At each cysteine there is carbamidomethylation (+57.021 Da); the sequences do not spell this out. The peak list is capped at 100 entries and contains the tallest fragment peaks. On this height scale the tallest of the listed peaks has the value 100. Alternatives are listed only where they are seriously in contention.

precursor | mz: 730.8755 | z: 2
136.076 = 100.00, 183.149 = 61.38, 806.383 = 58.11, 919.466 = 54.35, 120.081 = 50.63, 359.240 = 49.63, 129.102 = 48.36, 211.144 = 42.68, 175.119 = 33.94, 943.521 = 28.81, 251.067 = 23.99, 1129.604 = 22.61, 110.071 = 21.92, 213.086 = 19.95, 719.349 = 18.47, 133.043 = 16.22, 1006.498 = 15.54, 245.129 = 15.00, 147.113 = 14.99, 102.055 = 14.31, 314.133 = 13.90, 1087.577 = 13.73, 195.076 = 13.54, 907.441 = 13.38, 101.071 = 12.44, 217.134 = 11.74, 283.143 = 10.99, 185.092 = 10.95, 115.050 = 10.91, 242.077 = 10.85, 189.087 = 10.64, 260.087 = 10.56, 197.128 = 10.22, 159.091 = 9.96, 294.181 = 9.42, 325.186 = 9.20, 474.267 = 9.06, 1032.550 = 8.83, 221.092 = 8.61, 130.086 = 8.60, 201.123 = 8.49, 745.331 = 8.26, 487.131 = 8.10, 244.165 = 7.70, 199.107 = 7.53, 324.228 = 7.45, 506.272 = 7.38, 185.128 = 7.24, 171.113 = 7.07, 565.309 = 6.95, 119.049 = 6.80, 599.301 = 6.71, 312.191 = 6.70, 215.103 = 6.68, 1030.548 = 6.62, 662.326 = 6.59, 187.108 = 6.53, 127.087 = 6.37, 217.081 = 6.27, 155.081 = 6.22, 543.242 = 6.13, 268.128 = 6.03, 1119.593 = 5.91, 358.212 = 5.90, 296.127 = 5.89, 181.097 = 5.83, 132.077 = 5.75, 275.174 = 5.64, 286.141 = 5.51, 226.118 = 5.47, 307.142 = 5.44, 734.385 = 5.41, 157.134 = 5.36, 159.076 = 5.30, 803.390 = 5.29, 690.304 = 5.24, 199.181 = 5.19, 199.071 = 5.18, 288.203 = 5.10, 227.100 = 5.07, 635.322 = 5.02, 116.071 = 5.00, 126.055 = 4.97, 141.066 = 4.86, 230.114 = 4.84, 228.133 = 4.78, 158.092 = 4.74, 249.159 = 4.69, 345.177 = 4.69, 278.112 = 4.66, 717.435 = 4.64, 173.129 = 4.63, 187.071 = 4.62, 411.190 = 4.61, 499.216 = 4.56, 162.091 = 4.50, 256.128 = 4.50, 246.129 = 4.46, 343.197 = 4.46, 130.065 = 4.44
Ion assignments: a1 102.055 | y1-NH3 158.092 | y1 175.119 | b2-H2O 213.086 | y2 288.203 | int(TPI-H2O) 294.181 | int(TPI) 312.191 | b3-H2O 314.133 | int(PII) 324.228 | y3 359.240 | b4-H2O 411.190 | y4 474.267 | y11^2 565.309 | y6 662.326 | y7 719.349 | y8 806.383 | y9 919.466 | y10 1032.550 | y11 1129.604
Candidate sequences: {"ETTPIISGGMN[+0.9840]ALR": "99%"}
Calculated monoisotopic mass: 1459.7341 Da; Precursor error: +1.6 ppm; Share of listed intensity explained: 28%; Cleavages seen: 10 of 13; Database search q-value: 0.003; Neutral mass: 1459.736 Da

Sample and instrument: The protease used was trypsin. Instrument: Q Exactive, HCD.